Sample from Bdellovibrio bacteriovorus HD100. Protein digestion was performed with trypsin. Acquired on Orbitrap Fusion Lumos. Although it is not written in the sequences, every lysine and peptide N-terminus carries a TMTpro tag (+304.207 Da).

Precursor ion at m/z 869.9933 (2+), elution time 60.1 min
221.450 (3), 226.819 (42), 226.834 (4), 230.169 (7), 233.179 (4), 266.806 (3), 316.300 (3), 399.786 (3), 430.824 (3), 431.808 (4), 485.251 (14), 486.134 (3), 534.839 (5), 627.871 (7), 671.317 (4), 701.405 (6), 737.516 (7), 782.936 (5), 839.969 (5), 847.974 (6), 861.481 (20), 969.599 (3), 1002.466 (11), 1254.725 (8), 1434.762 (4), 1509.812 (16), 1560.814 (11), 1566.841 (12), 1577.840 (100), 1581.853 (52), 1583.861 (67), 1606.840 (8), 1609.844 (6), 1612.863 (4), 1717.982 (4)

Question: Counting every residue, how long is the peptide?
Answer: Its length is 9 residues.

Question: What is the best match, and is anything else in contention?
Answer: KMTVGEFYR 99%

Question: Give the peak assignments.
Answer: 861.481 p-NH3(2+), 485.251 y3, 1002.466 y8, 1254.725 b6, 627.871 b6(2+), 737.516 b1, 701.405 b7(2+), 782.936 b8(2+), 534.839 b4(2+), 671.317 y5, 969.599 b3

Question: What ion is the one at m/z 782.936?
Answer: Peak m/z 782.936 -> b8(2+): the first 8 residues (KMTVGEFY), charge 2+.

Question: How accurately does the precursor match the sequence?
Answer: With a calculated m/z of 869.9939, the error comes to -0.7 ppm.

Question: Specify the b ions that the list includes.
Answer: b1, b3, b4, b6, b7 and b8.